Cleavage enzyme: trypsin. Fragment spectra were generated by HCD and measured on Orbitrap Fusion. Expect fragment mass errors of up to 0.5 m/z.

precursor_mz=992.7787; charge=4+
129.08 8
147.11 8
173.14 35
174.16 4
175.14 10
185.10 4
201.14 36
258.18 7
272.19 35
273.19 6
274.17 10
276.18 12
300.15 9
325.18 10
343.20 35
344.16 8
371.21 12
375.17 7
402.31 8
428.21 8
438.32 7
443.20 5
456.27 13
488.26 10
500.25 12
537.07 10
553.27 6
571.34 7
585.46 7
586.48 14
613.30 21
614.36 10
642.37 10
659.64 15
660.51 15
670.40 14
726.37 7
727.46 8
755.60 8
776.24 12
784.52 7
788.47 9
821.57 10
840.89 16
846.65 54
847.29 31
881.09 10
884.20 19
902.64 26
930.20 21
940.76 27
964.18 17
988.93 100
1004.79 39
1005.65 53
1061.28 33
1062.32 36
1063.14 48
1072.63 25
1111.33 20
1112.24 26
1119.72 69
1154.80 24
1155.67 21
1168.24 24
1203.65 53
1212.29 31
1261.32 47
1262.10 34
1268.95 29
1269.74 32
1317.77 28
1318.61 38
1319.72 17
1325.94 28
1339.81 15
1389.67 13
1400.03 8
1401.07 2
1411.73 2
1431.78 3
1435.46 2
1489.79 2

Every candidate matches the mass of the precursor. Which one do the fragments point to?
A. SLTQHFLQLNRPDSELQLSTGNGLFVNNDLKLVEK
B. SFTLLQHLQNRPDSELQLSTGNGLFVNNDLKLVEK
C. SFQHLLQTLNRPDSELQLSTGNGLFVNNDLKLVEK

SFQHLLQTLNRPDSELQLSTGNGLFVNNDLKLVEK, choice C.

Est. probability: 0.99
Annotated peaks:
129.08: y1-H2O
147.11: y1
258.18: y2-H2O
276.18: y2
375.17: y3
488.26: y4
500.25: b4
537.07: y9(2+)
585.46: a5
586.48: y10(2+)
613.30: b5
614.36: b5 isotope
726.37: b6
776.24: b13(2+)
846.65: b23(3+)
881.09: y16(2+)
884.20: b15(2+) or b24(3+)
940.76: b16(2+)
1004.79: b17(2+)
1005.65: y27(3+)
1061.28: b18(2+)
1072.63: y9
1119.72: y30(3+)
1318.61: y11
1319.72: y11 isotope
1325.94: b24(2+)
1431.78: y12